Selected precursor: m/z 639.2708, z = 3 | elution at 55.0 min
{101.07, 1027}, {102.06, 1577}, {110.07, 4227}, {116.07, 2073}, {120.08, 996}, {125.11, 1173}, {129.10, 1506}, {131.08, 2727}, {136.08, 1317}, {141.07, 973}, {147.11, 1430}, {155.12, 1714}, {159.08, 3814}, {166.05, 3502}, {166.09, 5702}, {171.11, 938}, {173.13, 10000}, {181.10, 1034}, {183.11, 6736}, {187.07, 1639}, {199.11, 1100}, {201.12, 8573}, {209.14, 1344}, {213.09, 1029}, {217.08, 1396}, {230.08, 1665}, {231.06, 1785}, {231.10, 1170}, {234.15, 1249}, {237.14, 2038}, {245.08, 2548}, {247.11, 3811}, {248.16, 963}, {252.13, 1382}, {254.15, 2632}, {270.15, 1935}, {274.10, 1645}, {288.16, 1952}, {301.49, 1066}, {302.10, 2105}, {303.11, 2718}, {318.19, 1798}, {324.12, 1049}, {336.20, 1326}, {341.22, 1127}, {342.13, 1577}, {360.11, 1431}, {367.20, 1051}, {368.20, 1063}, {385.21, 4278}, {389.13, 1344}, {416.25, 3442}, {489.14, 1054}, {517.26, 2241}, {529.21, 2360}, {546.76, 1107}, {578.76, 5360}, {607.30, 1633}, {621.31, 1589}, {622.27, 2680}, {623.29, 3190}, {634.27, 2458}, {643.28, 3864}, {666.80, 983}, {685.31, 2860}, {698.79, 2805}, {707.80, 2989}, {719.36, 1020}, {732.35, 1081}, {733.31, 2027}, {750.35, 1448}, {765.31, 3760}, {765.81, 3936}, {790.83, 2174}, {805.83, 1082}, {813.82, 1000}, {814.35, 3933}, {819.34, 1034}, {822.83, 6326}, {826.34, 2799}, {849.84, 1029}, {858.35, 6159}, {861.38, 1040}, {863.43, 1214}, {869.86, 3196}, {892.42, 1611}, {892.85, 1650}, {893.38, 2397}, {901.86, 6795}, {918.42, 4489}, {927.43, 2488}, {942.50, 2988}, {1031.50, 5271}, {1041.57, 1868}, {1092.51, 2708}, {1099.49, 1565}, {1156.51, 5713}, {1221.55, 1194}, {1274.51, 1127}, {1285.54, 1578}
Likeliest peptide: LSADDEEGGDIERPEHM(+15.99) - confident
PTMs: oxidation on M17 | Calculated mass: 1914.7902 Da | Precursor error: +0.2 ppm | Explained intensity: 61% | Bond coverage: 14 of 16 | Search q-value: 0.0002 | Species: Gallus gallus | Observed mass: 1914.791 Da
Peaks accounted for: 102.06 = immonium E; 110.07 = immonium H; 131.08 = SA-CO internal; 141.07 = SA-H2O internal; 159.08 = SA internal; 166.05 = y1; 173.13 = a2; 183.11 = b2-H2O; 187.07 = AD internal; 201.12 = b2; 217.08 = DE-CO internal; 231.06 = DD internal; 245.08 = DE internal; 254.15 = b3-H2O; 274.10 = SAD internal; 302.10 = ADD internal; 303.11 = y2; 360.11 = DDE internal; 389.13 = SADD internal; 489.14 = DDEE internal; 529.21 = y4; 546.76 = y10-CH4SO++; 578.76 = y10++; 621.31 = y5-CH4SO; 634.27 = y11-H2O++; 643.28 = y11++; 685.31 = y5; 698.79 = y12-H2O++; 707.80 = y12++; 733.31 = y13-CH4SO++; 750.35 = y6-CH4SO; 765.31 = y13++; 765.81 = y13++ isotope; 790.83 = y14-CH4SO++; 813.82 = y14-H2O++; 814.35 = y6; 822.83 = y14++; 826.34 = y15-CH4SO++; 858.35 = y15++; 869.86 = y16-CH4SO++; 892.85 = y16-H2O++; 901.86 = y16++; 927.43 = y7; 1092.51 = y10-CH4SO; 1099.49 = y9; 1156.51 = y10; 1221.55 = y11-CH4SO; 1285.54 = y11

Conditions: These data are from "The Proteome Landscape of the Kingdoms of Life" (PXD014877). Experimental condition: organism: Gallus gallus; fraction: high-pH fraction 7. The digestion used trypsin. The peptide ions were fragmented by HCD; the mass spectrometer was Q Exactive.